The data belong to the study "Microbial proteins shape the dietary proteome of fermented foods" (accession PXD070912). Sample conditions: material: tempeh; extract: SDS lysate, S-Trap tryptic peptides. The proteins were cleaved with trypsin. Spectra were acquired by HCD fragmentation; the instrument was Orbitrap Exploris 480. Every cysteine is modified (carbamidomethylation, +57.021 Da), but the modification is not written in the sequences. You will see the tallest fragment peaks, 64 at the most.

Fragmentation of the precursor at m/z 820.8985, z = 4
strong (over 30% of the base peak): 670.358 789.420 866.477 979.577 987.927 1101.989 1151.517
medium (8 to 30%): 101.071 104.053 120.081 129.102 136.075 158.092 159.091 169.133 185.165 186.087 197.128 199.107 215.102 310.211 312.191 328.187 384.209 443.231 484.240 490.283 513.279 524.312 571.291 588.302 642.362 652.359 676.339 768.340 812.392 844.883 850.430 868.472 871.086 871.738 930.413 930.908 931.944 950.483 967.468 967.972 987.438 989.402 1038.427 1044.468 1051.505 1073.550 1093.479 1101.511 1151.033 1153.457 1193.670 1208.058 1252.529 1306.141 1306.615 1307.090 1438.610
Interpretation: TPLMQVPVLVDLN(+0.98)GNHLWVN(+0.98)CEQHYSSK (fairly high) / TPLMQVPVLVDLNGN(+0.98)HLWVN(+0.98)CEQHYSSK (very low)
The peaks do not settle the modification site.
Modified residues: deamidation on N13 and deamidation on N20
Calculated mass: 3279.5693 Da
Intensity explained: 66%
Cleavages seen: 17 of 27
Ions assigned, assuming the first:
m/z 101.071: imm(Q)
m/z 104.053: imm(M)
m/z 129.102: y1-H2O
m/z 136.075: imm(Y)
m/z 159.091: imm(W)
m/z 169.133: int. VP-CO
m/z 197.128: int. VP
m/z 199.107: b2
m/z 215.102: int. VD
m/z 310.211: int. PVL
m/z 312.191: b3
m/z 328.187: int. LVD
m/z 443.231: b4
m/z 484.240: y4
m/z 524.312: int. PVLVD
m/z 571.291: b5
m/z 642.362: a6
m/z 652.359: b6-H2O
m/z 670.358: b6
m/z 844.883: y13^2+
m/z 866.477: b8
m/z 871.086: y22^3+
m/z 930.413: y15^2+
m/z 930.908: y15^2+ isotope
m/z 979.577: b9
m/z 987.927: y16^2+
m/z 1038.427: y8
m/z 1044.468: y17^2+
m/z 1093.479: y18-NH3^2+
m/z 1101.989: y18^2+
m/z 1151.517: y19^2+
m/z 1153.457: y9
m/z 1193.670: b11
m/z 1208.058: y20^2+
m/z 1252.529: y10
m/z 1306.141: y22^2+
m/z 1438.610: y11